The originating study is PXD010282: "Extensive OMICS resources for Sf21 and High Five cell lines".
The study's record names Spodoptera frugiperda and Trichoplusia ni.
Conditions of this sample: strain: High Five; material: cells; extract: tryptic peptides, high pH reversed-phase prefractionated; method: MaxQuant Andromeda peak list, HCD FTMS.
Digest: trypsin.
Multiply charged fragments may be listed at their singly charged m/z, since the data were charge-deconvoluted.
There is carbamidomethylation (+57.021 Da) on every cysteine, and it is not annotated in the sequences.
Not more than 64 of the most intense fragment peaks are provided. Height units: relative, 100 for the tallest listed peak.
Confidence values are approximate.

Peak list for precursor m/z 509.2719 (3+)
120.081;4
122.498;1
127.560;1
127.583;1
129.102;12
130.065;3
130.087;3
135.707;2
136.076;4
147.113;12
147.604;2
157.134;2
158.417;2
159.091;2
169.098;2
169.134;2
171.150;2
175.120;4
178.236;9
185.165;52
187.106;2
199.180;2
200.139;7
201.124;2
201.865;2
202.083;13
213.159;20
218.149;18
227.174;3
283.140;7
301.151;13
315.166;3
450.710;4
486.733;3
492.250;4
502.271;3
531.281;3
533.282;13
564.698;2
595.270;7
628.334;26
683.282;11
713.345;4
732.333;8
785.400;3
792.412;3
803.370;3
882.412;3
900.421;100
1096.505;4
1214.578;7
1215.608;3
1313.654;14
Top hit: LVVSNLPAHFDDAK [0.99]
Modified residues: none
Monoisotopic mass: 1524.7936 Da
Precursor error: +0.1 ppm
Matched intensity: 74%
Backbone bonds with an ion: 8 of 13
From protein: RNA-binding protein 28 (LOC113500134, A0A7E5W7H9)
Residues: 516-529
Ion assignments: 120.08 is imm. F; 129.10 is y1-H2O; 130.09 is y1-NH3; 147.11 is y1; 169.10 is internal-PA; 185.17 is a2; 187.11 is internal-VS; 200.14 is y2-H2O; 201.12 is y2-NH3; 202.08 is internal-SN; 213.16 is b2; 218.15 is y2; 283.14 is internal-VSN-H2O; 301.15 is internal-VSN; 315.17 is y3-H2O; 450.71 is y8(2+); 595.27 is y5; 683.28 is internal-PAHFDD; 732.33 is y6; 803.37 is y7; 882.41 is y8-H2O; 900.42 is y8; 1214.58 is y11; 1313.65 is y12